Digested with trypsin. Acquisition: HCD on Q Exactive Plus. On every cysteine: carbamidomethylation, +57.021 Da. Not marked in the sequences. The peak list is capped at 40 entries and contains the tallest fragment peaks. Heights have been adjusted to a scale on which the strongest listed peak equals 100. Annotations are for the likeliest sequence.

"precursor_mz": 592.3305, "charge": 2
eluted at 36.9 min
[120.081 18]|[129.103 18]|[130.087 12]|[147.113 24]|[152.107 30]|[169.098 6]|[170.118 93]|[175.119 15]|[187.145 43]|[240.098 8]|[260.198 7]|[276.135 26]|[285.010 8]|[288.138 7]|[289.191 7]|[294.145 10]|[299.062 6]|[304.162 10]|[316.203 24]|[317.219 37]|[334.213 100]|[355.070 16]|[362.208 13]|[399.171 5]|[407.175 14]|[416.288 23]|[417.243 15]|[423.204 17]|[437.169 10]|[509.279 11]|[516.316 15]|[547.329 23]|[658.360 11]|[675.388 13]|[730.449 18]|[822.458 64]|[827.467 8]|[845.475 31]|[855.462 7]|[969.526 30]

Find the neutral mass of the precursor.
(m/z − 1.00728) × 2 = 1182.646 Da.

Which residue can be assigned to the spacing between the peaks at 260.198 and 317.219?
The peaks are 57.021 apart, matching glycine (G) with residue mass 57.021.

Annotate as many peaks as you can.
Imm-F = 120.08; y1-H2O+ = 129.10; y1-NH3+ = 130.09; y1+ = 147.11; a1+ = 187.15; y2+ = 260.20; int FQ = 276.14; int MVG = 288.14; y3+ = 317.22; a2+ = 334.21; b2+ = 362.21; int FQM = 407.18; y4+ = 416.29; int FFQ = 423.20; b3+ = 509.28; y5+ = 547.33; y6-NH3+ = 658.36; y6+ = 675.39; y7+ = 822.46; y8+ = 969.53

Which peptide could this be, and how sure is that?
- K(+86.04)FFQMVGLK (0.90)

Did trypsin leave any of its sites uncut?
It has none.

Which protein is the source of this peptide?
Parvalbumin alpha (Pvalb, P32848), residues 29 to 37.